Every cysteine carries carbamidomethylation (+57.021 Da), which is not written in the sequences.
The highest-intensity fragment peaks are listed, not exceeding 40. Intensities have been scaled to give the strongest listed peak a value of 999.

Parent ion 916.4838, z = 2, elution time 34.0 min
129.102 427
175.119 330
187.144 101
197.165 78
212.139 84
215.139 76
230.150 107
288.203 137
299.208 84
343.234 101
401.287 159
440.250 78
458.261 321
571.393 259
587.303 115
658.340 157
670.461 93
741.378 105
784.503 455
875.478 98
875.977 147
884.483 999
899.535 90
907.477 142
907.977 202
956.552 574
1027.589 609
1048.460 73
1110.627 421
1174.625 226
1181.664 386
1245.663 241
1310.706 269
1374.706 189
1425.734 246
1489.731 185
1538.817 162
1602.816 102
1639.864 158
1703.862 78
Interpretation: KTLDEAM[Oxidation]AGDNVGLLLR
ID confidence: 0.99
Runners-up: none
Modified residues: oxidation on M7; Molecular formula: C77H134N22O27S; Monoisotopic mass: 1830.9509 Da; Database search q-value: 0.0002; Protein: Elongation factor Tu (tuf, B5Y989); Protein's organism: Coprothermobacter proteolyticus; Stretches of unproven order: G13-L14
Marked peaks:
129.102 427 none
175.119 330 y1
187.144 101 internal TL-CO
197.165 78 none
212.139 84 b2-H2O
215.139 76 internal TL
230.150 107 b2
288.203 137 y2
299.208 84 none
343.234 101 b3
401.287 159 y3
440.250 78 b4-H2O
458.261 321 b4
571.393 259 y5
587.303 115 b5
658.340 157 b6
670.461 93 y6
741.378 105 b7-CH4SO
784.503 455 y7
875.478 98 none
875.977 147 none
884.483 999 p-CH4SO++
899.535 90 y8
907.477 142 p-H2O++
907.977 202 p-NH3++
956.552 574 y9
1027.589 609 y10
1048.460 73 b10
1110.627 421 y11-CH4SO
1174.625 226 y11
1181.664 386 y12-CH4SO
1245.663 241 y12
1310.706 269 y13-CH4SO
1374.706 189 y13
1425.734 246 y14-CH4SO
1489.731 185 y14
1538.817 162 y15-CH4SO
1602.816 102 y15
1639.864 158 y16-CH4SO
1703.862 78 y16

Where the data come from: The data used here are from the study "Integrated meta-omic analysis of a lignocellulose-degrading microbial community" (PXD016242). The protein sample was treated with trypsin for digestion. Instrument: Q Exactive, HCD.